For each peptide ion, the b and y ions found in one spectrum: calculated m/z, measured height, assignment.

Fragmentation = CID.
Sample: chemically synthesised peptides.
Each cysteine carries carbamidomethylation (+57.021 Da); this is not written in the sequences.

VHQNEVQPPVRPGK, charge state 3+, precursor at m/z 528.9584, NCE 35
183.100 (rel. int. 1) "b3^2"
204.134 (rel. int. 1) "y2"
229.148 (rel. int. 1) "y4^2"
237.135 (rel. int. 17) "b2"
240.122 (rel. int. 1) "b4^2"
278.682 (rel. int. 1) "y5^2"
301.187 (rel. int. 2) "y3"
304.643 (rel. int. 8) "b5^2"
327.208 (rel. int. 5) "y6^2"
354.177 (rel. int. 15) "b6^2"
365.193 (rel. int. 6) "b3"
375.735 (rel. int. 97) "y7^2"
418.206 (rel. int. 10) "b7^2"
439.764 (rel. int. 4) "y8^2"
457.288 (rel. int. 4) "y4"
466.733 (rel. int. 4) "b8^2"
479.236 (rel. int. 3) "b4"
489.298 (rel. int. 6) "y9^2"
553.819 (rel. int. 2) "y10^2"
556.357 (rel. int. 2) "y5"
564.793 (rel. int. 1) "b10^2"
608.279 (rel. int. 37) "b5"
610.841 (rel. int. 12) "y11^2"
642.844 (rel. int. 3) "b11^2"
653.409 (rel. int. 21) "y6"
674.870 (rel. int. 48) "y12^2"
691.370 (rel. int. 2) "b12^2"
707.347 (rel. int. 30) "b6"
719.881 (rel. int. 5) "b13^2"
743.400 (rel. int. 1) "y13^2"
750.462 (rel. int. 100) "y7"
835.406 (rel. int. 32) "b7"
878.521 (rel. int. 5) "y8"
932.458 (rel. int. 1) "b8"
977.589 (rel. int. 1) "y9"
1106.632 (rel. int. 1) "y10"
1128.580 (rel. int. 1) "b10"
1220.675 (rel. int. 1) "y11"

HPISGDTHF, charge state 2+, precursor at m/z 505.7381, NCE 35
166.086 (rel. int. 5) "y1"
218.121 (rel. int. 1) "b4^2"
235.119 (rel. int. 29) "b2"
246.632 (rel. int. 1) "b5^2"
260.114 (rel. int. 1) "y4^2"
303.145 (rel. int. 17) "y2"
304.145 (rel. int. 2) "b6^2"
332.140 (rel. int. 1) "y6^2"
348.203 (rel. int. 3) "b3"
354.669 (rel. int. 4) "b7^2"
388.682 (rel. int. 2) "y7^2"
404.193 (rel. int. 48) "y3"
423.199 (rel. int. 100) "b8^2"
435.235 (rel. int. 2) "b4"
437.209 (rel. int. 70) "y8^2"
492.257 (rel. int. 1) "b5"
519.220 (rel. int. 1) "y4"
576.241 (rel. int. 2) "y5"
607.283 (rel. int. 30) "b6"
663.273 (rel. int. 12) "y6"
708.331 (rel. int. 34) "b7"
776.357 (rel. int. 29) "y7"
845.390 (rel. int. 9) "b8"
873.410 (rel. int. 19) "y8"

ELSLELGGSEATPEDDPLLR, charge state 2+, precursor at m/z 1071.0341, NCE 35
330.166 (rel. int. 1) "b3"
401.287 (rel. int. 1) "y3"
443.250 (rel. int. 1) "b4"
498.340 (rel. int. 13) "y4"
572.293 (rel. int. 3) "b5"
613.367 (rel. int. 5) "y5"
628.312 (rel. int. 1) "y11^2"
685.377 (rel. int. 3) "b6"
700.339 (rel. int. 1) "y13^2"
728.394 (rel. int. 4) "y6"
742.398 (rel. int. 2) "b7"
785.391 (rel. int. 5) "y15^2"
799.420 (rel. int. 1) "b8"
849.913 (rel. int. 5) "y16^2"
857.436 (rel. int. 3) "y7"
886.452 (rel. int. 4) "b9"
906.455 (rel. int. 14) "y17^2"
949.971 (rel. int. 3) "y18^2"
954.489 (rel. int. 100) "y8"
1006.513 (rel. int. 2) "y19^2"
1015.494 (rel. int. 7) "b10"
1055.537 (rel. int. 25) "y9"
1086.531 (rel. int. 5) "b11"
1126.574 (rel. int. 17) "y10"
1187.579 (rel. int. 25) "b12"
1255.616 (rel. int. 9) "y11"
1284.632 (rel. int. 1) "b13"
1342.649 (rel. int. 6) "y12"
1399.670 (rel. int. 8) "y13"
1413.674 (rel. int. 2) "b14"
1456.691 (rel. int. 18) "y14"
1528.701 (rel. int. 2) "b15"
1569.776 (rel. int. 15) "y15"
1643.728 (rel. int. 4) "b16"
1698.818 (rel. int. 3) "y16"
1811.902 (rel. int. 1) "y17"
1853.865 (rel. int. 1) "b18"
1898.934 (rel. int. 1) "y18"
1966.949 (rel. int. 2) "b19"

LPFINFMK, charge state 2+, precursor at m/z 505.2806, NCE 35
147.113 (rel. int. 1) "y1"
211.144 (rel. int. 4) "b2"
270.136 (rel. int. 1) "y4^2"
278.153 (rel. int. 1) "y2"
326.678 (rel. int. 1) "y5^2"
358.213 (rel. int. 3) "b3"
400.212 (rel. int. 8) "y6^2"
425.222 (rel. int. 1) "y3"
448.739 (rel. int. 100) "y7^2"
471.297 (rel. int. 1) "b4"
539.265 (rel. int. 7) "y4"
585.340 (rel. int. 1) "b5"
652.349 (rel. int. 8) "y5"
732.408 (rel. int. 1) "b6"
799.417 (rel. int. 25) "y6"
863.448 (rel. int. 1) "b7"
896.470 (rel. int. 9) "y7"